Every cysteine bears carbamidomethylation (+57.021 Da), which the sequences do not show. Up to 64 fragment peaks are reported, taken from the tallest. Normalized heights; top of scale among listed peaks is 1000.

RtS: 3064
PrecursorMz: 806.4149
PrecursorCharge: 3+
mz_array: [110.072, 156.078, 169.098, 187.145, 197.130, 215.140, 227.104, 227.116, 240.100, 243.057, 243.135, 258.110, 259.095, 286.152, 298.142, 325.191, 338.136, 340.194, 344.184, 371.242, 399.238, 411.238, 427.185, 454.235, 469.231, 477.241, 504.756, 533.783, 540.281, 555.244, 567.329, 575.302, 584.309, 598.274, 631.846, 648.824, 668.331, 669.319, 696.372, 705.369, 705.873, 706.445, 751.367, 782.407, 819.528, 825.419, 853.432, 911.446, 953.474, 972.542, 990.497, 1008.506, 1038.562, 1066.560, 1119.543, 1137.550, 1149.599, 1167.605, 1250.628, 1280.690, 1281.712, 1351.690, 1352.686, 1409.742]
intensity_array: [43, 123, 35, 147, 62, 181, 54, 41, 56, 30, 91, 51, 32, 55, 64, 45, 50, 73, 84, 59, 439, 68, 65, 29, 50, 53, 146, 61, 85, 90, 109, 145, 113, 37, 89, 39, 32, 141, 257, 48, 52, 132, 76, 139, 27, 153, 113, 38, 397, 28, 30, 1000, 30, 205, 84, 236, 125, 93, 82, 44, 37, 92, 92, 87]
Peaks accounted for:
1008.506 y9
399.238 b3
953.474 b8
696.372 b6
1137.550 y10
1066.560 b9
215.140 int. IT
825.419 b7
187.145 int. IT-CO
504.756 y9^2+
575.302 b10-H2O^2+
669.319 y6
782.407 y7
1149.599 b10-H2O
156.078 y1
584.309 b10^2+
567.329 b5
1167.605 b10
1352.686 y12 isotope
1351.690 y12
243.135 int. EI
555.244 int. PAEEQ
631.846 b11-H2O^2+
1409.742 b12
540.281 y5
344.184 int. TLE
1119.543 y10-H2O
1250.628 y11
411.238 y4
427.185 int. PAEE
298.142 int. PAE
197.130 int. IT-H2O
533.783 b9^2+
371.242 a3
240.100 int. EQ-H2O
286.152 b2
227.104 int. EP
477.241 b8^2+
705.873 b12^2+ isotope
258.110 int. EQ
469.231 int. LEPE
705.369 b12^2+
1280.690 b11
110.072 H immonium
227.116 y2
911.446 y8
598.274 int. PELEE
169.098 int. PA
259.095 int. EE
668.331 int. PAEEQI
990.497 y9-H2O
1038.562 a9
Best match: REIPAEEQITLEPELEEALAH
P(correct): 99%
PTMs: none | Formula: C105H169N27O38 | Calculated monoisotopic mass: 2416.2122 Da | Mass error: +4.4 ppm | Matched intensity: 90% | Backbone bonds with an ion: 17 of 20 | Neutral mass: 2416.223 Da | Residues whose order the peaks leave open: R1-E2, P4-A5, A18-L19

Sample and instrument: This sample is of Homo sapiens origin. Fragment ions were generated by HCD.